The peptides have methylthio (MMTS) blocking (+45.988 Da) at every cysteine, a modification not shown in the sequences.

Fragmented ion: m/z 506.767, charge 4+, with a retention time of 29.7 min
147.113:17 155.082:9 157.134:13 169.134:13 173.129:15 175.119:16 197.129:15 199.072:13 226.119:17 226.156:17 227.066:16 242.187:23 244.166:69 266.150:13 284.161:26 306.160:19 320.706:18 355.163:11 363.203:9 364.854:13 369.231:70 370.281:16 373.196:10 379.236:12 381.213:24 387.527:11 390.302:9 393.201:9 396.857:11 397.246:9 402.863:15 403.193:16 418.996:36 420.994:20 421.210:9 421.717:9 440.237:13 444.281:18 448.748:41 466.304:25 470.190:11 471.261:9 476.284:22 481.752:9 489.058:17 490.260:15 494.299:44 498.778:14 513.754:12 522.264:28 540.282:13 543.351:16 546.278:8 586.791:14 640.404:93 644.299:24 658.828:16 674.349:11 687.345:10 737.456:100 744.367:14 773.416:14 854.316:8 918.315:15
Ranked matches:
* KLKPQEN[Deamidated]GM[Oxidation]EDPPVSLPK, probability 0.85
Modifications: deamidation on N7 and oxidation on M9
Protein match: Nucleolar protein 56 (Nop56, Q9D6Z1)
Position in protein: 483-500
Neutral mass: 2023.039 Da
Order not shown by the fragments: K1-L2, P4-G8, S15-L16
What each peak is: {"y1": 147.113, "internal PV-CO": 169.134, "internal PV": 197.129, "internal PQ": 226.119, "y2-H2O": 226.156, "b2": 242.187, "y2": 244.166, "internal PVS-H2O": 266.150, "internal PVS": 284.161, "y6 2+": 320.706, "internal PQE": 355.163, "y7 2+": 369.231, "b3": 370.281, "internal PPVS": 381.213, "internal PVSL": 397.246, "b8-NH3 2+": 440.237, "y4": 444.281, "b8 2+": 448.748, "internal PQEN[Deamidated]": 470.190, "internal PPVSL": 494.299, "b9-NH3 2+": 513.754, "b9 2+": 522.264, "y5": 543.351, "b10 2+": 586.791, "y6": 640.404, "b11 2+": 644.299, "y7": 737.456}

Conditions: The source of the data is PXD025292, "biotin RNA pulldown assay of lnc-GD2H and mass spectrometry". In terms of species, the sample is from Mus musculus. The study asks which proteins bind the long non-coding RNA lnc-GD2H in mouse C2C12 myoblasts. Biotinylated lnc-GD2H RNA made by in vitro transcription was incubated with C2C12 protein extract and pulled down with streptavidin beads. A gel band differing from the antisense control was excised for MS identification. The sample: strain: C2C12; material: myoblast cell protein extract; treatment: biotinylated lnc-GD2H RNA pulldown; extract: streptavidin RNA pulldown, excised gel band. The proteins were cleaved with trypsin. Spectra were acquired on Q Exactive.